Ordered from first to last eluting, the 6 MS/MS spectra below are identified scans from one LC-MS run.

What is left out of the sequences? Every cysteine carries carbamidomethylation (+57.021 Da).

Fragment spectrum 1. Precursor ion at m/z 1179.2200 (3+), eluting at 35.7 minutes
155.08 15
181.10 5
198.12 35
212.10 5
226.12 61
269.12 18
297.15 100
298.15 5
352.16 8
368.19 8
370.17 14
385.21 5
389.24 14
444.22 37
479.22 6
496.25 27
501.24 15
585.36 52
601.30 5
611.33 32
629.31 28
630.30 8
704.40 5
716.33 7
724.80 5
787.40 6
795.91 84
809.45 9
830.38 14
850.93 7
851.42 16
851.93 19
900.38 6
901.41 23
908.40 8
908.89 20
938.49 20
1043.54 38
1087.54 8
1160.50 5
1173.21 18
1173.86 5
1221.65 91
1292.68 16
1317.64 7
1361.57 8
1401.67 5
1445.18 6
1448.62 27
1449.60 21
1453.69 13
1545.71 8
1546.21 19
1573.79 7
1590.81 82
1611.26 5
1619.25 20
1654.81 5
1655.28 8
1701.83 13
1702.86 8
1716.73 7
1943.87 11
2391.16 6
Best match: [Acetyl]-NAAFGQSGGAGSDSNSPGNVQPNSAPSVESHPVLEK
Conf.: very likely, 90%
Monoisotopic mass: 3534.6247 Da | Precursor mass error: +3.8 ppm | Protein match: YTH domain-containing family protein 1 (YTHDF1, Q9BYJ9) | Protein's organism: Homo sapiens
Assigned peaks:
| m/z | ion |
|---|---|
| 389.24 | y3 +LEK |
| 585.36 | y5 +PV |
| 809.45 | y7 +SH |
| 938.49 | y8 +E |
| 1221.65 | y11 +PSV |
| 611.33 | y11²⁺ |
| 1292.68 | y12 +A |
| 1590.81 | y15 +PNS |
| 795.91 | y15²⁺ |
| 1043.54 | y20²⁺ |
| 1545.71 | y32²⁺ |
| 1619.25 | y33²⁺ +F |
| 1573.79 | y15-NH3 |
| 787.40 | y15-NH3²⁺ |
| 1701.83 | y16-NH3 |
| 850.93 | y16-H2O²⁺ |
| 851.42 | y16-NH3²⁺ |
| 1173.21 | precursor-H2O³⁺ |
| 155.08 | PG internal |
| 198.12 | QP-CO internal |
| 212.10 | PN internal |
| 226.12 | QP internal |
| 269.12 | PGN internal |
| 368.19 | PGNV internal |
| 370.17 | PNSA internal |
| 496.25 | PGNVQ internal |
| 851.93 | y16-NH3²⁺ M+1 |
| 1546.21 | y32²⁺ M+1 |

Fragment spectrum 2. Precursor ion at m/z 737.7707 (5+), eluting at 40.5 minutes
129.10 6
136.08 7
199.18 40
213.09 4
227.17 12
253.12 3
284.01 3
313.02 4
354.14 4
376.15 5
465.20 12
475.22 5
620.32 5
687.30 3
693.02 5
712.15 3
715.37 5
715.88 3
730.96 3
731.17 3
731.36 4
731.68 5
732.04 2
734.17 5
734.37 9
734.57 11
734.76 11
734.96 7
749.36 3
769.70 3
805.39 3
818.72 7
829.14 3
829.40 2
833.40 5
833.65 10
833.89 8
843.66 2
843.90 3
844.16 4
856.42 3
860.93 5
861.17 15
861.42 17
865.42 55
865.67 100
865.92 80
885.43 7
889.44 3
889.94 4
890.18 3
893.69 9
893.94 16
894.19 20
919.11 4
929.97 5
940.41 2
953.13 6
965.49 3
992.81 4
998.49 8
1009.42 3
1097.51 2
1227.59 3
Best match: IISSYKHTTSIFDDFAHYEKRQEEEEVVRK
Conf.: very likely, 90%
Monoisotopic mass: 3683.8220 Da | Precursor mass error: -1.3 ppm | Protein match: YTH domain-containing family protein 1 (YTHDF1, Q9BYJ9) | Protein's organism: Homo sapiens
Assigned peaks:
| m/z | ion |
|---|---|
| 929.97 | y14²⁺ |
| 620.32 | y14³⁺ |
| 965.49 | y15²⁺ +A |
| 693.02 | y16³⁺ +F |
| 731.36 | y17³⁺ +D |
| 769.70 | y18³⁺ +D |
| 1227.59 | y19²⁺ +F |
| 818.72 | y19³⁺ |
| 856.42 | y20³⁺ +I |
| 885.43 | y21³⁺ +S |
| 919.11 | y22³⁺ +T |
| 998.49 | y24³⁺ +HT |
| 227.17 | b2 +II |
| 129.10 | y1-H2O |
| 199.18 | a2 |
| 734.17 | precursor-H2O⁵⁺ |
| 734.37 | precursor-NH3⁵⁺ |
| 136.08 | immonium Y |
| 734.57 | precursor-NH3⁵⁺ M+1 |
| 734.76 | precursor-NH3⁵⁺ M+2 |
| 734.96 | precursor-NH3⁵⁺ M+3 |

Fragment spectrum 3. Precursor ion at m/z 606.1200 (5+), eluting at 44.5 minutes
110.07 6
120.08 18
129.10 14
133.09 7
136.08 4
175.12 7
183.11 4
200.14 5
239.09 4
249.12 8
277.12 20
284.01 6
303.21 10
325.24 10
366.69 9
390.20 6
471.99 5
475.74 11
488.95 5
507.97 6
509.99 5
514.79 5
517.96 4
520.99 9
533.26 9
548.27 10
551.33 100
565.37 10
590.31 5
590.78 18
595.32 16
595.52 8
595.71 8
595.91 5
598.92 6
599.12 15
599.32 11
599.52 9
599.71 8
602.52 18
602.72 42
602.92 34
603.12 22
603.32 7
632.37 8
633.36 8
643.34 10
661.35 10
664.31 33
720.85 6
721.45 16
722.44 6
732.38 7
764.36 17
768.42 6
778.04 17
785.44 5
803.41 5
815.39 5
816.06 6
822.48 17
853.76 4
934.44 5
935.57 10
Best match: QVLKIISSYKHTTSIFDDFAHYEKR
Conf.: near certain, 99%
Monoisotopic mass: 3025.5662 Da | Precursor mass error: -0.8 ppm | Protein match: YTH domain-containing family protein 1 (YTHDF1, Q9BYJ9) | Protein's organism: Homo sapiens
Assigned peaks:
| m/z | ion |
|---|---|
| 175.12 | y1 +R |
| 303.21 | y2 +K |
| 595.32 | y4 +YE |
| 732.38 | y5 +H |
| 366.69 | y5²⁺ |
| 803.41 | y6 +A |
| 475.74 | y7²⁺ +F |
| 533.26 | y8²⁺ +D |
| 590.78 | y9²⁺ +D |
| 664.31 | y10²⁺ +F |
| 720.85 | y11²⁺ +I |
| 764.36 | y12²⁺ +S |
| 778.04 | y19³⁺ |
| 565.37 | b5-NH3 |
| 785.44 | b14-NH3²⁺ |
| 200.14 | a2 |
| 602.52 | precursor-H2O⁵⁺ |
| 602.72 | precursor-NH3⁵⁺ |
| 110.07 | immonium H |
| 120.08 | immonium F |
| 136.08 | immonium Y |
| 602.92 | precursor-NH3⁵⁺ M+1 |
| 603.12 | precursor-NH3⁵⁺ M+2 |
| 603.32 | precursor-NH3⁵⁺ M+3 |

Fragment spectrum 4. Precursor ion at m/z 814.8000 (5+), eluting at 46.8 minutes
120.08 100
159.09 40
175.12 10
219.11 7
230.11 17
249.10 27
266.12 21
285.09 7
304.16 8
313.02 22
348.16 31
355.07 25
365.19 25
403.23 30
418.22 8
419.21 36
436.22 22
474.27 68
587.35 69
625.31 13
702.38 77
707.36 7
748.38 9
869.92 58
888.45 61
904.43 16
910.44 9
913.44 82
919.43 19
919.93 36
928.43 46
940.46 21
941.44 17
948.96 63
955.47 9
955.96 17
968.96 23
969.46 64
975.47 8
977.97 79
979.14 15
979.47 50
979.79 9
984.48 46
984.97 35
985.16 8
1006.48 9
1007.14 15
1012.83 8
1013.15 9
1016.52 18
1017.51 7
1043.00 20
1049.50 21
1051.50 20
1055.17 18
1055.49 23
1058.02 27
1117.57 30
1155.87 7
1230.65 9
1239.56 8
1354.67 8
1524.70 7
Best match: QHVAPVTSVEWHPQDSGVFAASGADHQITQWDLAVER selected as M+1
Conf.: very likely, 90%
Monoisotopic mass: 4067.9514 Da | Protein match: Glutamate-rich WD repeat-containing protein 1 (GRWD1, Q9BQ67) | Protein's organism: Homo sapiens
Assigned peaks:
| m/z | ion |
|---|---|
| 175.12 | y1 +R |
| 304.16 | y2 +E |
| 403.23 | y3 +V |
| 474.27 | y4 +A |
| 587.35 | y5 +L |
| 702.38 | y6 +D |
| 888.45 | y7 +W |
| 1117.57 | y9 +TQ |
| 1230.65 | y10 +I |
| 748.38 | y12²⁺ +HQ |
| 869.92 | y15²⁺ +GAD |
| 913.44 | y16²⁺ +S |
| 948.96 | y17²⁺ +A |
| 984.48 | y18²⁺ +A |
| 1058.02 | y19²⁺ +F |
| 266.12 | b2 +QH |
| 365.19 | b3 +V |
| 436.22 | b4 +A |
| 928.43 | b17²⁺ |
| 977.97 | b18²⁺ +V |
| 1051.50 | b19²⁺ +F |
| 975.47 | y18-H2O²⁺ |
| 1049.50 | y19-NH3²⁺ |
| 249.10 | b2-NH3 |
| 348.16 | b3-NH3 |
| 418.22 | b4-H2O |
| 419.21 | b4-NH3 |
| 919.43 | b17-H2O²⁺ |
| 968.96 | b18-H2O²⁺ |
| 969.46 | b18-NH3²⁺ |
| 1043.00 | b19-NH3²⁺ |
| 219.11 | FA internal |
| 230.11 | TQ internal |
| 120.08 | immonium F |
| 159.09 | immonium W |
| 919.93 | b17-H2O²⁺ M+1 |

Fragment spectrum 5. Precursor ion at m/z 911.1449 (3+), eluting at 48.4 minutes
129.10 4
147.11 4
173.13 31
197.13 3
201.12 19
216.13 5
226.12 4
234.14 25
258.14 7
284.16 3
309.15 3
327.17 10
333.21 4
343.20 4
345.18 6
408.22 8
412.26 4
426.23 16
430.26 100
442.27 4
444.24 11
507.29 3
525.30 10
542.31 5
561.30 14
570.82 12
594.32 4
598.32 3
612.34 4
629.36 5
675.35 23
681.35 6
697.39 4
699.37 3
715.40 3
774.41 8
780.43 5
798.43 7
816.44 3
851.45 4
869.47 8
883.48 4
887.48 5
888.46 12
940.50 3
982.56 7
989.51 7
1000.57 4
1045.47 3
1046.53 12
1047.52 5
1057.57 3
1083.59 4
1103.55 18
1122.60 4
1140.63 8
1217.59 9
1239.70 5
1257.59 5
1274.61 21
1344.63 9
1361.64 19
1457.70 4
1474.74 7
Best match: TVGSVVSSVALTGVLSGNGGTNVNMPVSK
Conf.: near certain, 99%
Monoisotopic mass: 2730.4222 Da | Precursor mass error: -3.4 ppm | Protein match: YTH domain-containing family protein 1 (YTHDF1, Q9BYJ9) | Protein's organism: Homo sapiens
Assigned peaks:
| m/z | ion |
|---|---|
| 147.11 | y1 +K |
| 234.14 | y2 +S |
| 333.21 | y3 +V |
| 430.26 | y4 +P |
| 561.30 | y5 +M |
| 675.35 | y6 +N |
| 774.41 | y7 +V |
| 888.46 | y8 +N |
| 989.51 | y9 +T |
| 1046.53 | y10 +G |
| 1103.55 | y11 +G |
| 1217.59 | y12 +N |
| 1274.61 | y13 +G |
| 1361.64 | y14 +S |
| 1474.74 | y15 +L |
| 201.12 | b2 +TV |
| 258.14 | b3 +G |
| 345.18 | b4 +S |
| 444.24 | b5 +V |
| 816.44 | b9 |
| 887.48 | b10 +A |
| 1000.57 | b11 +L |
| 129.10 | y1-H2O |
| 216.13 | y2-H2O |
| 1257.59 | y13-NH3 |
| 1344.63 | y14-NH3 |
| 1457.70 | y15-NH3 |
| 327.17 | b4-H2O |
| 426.23 | b5-H2O |
| 525.30 | b6-H2O |
| 612.34 | b7-H2O |
| 699.37 | b8-H2O |
| 798.43 | b9-H2O |
| 869.47 | b10-H2O |
| 982.56 | b11-H2O |
| 1140.63 | b13-H2O |
| 1239.70 | b14-H2O |
| 173.13 | a2 |
| 197.13 | PV internal |
| 284.16 | PVS internal |
| 343.20 | VGSV internal |

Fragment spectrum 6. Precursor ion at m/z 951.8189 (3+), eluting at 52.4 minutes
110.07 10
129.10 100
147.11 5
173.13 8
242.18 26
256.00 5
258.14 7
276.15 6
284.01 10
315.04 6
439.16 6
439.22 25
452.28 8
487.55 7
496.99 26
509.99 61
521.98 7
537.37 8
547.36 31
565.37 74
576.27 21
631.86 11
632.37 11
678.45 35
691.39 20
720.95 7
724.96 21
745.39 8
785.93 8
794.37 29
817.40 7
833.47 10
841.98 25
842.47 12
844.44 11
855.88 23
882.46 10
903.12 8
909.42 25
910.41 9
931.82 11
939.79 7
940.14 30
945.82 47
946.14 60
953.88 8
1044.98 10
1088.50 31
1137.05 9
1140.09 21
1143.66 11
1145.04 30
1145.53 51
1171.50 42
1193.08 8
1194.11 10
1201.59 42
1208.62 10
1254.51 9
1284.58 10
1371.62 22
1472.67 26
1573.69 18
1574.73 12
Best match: [Gln->pyro-Glu]-QVLKIISSYKHTTSIFDDFAHYEK
Conf.: near certain, 99%
Monoisotopic mass: 2852.4385 Da | Precursor mass error: -1.3 ppm | Protein match: YTH domain-containing family protein 1 (YTHDF1, Q9BYJ9) | Protein's organism: Homo sapiens
Assigned peaks:
| m/z | ion |
|---|---|
| 147.11 | y1 +K |
| 276.15 | y2 +E |
| 439.22 | y3 +Y |
| 576.27 | y4 +H |
| 794.37 | y6 +FA |
| 909.42 | y7 +D |
| 1171.50 | y9 +FD |
| 1284.58 | y10 +I |
| 1371.62 | y11 +S |
| 1472.67 | y12 +T |
| 1573.69 | y13 +T |
| 855.88 | y14²⁺ +H |
| 1044.98 | y17²⁺ +SYK |
| 1088.50 | y18²⁺ +S |
| 1145.04 | y19²⁺ +I |
| 1201.59 | y20²⁺ +I |
| 452.28 | b4 |
| 565.37 | b5 +I |
| 678.45 | b6 +I |
| 1143.66 | b10 |
| 691.39 | b12²⁺ +HT |
| 841.98 | b15²⁺ +TSI |
| 129.10 | y1-H2O |
| 258.14 | y2-H2O |
| 1193.08 | y20-NH3²⁺ |
| 547.36 | b5-H2O |
| 631.86 | b11-H2O²⁺ |
| 833.47 | b15-NH3²⁺ |
| 537.37 | a5 |
| 945.82 | precursor-H2O³⁺ |
| 946.14 | precursor-NH3³⁺ |
| 242.18 | LK internal |
| 110.07 | immonium H |
| 632.37 | b11-H2O²⁺ M+1 |

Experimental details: Organism: Homo sapiens. Proteolysis was carried out with trypsin. Fragmentation = HCD.